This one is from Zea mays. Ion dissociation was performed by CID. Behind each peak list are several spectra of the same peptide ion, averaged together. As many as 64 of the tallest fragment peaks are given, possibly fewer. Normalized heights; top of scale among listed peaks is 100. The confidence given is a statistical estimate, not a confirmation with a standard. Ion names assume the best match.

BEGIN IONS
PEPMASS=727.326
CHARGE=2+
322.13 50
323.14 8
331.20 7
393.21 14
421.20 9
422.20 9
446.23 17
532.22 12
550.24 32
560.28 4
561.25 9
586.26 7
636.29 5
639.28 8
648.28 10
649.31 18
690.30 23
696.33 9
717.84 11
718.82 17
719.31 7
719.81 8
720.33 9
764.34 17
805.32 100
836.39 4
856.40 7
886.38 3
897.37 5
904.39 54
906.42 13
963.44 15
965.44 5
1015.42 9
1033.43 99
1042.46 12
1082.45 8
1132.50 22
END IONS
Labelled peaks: {"y3 +GVR": 331.20, "y4 +N[+0.9840]": 446.23, "y5 +D": 561.25, "y6 +E": 690.30, "y7 +D": 805.32, "y8 +V": 904.39, "y9 +E": 1033.43, "y10 +V": 1132.50, "y11²⁺ +Y": 648.28, "b3 +TGY": 322.13, "b4 +V": 421.20, "b5 +E": 550.24, "b6 +V": 649.31, "b7 +D": 764.34, "y8-H2O": 886.38, "y9-H2O": 1015.42, "y11-H2O²⁺": 639.28, "b5-H2O": 532.22, "a4": 393.21, "b3 iso1": 323.14}
Rank 1: TGYVEVDEDN[+0.9840]GVR, very strong
Formula: C60H92N16O26 | Intensity explained: 77% | Order not shown by the fragments: T1-G2, G11-R13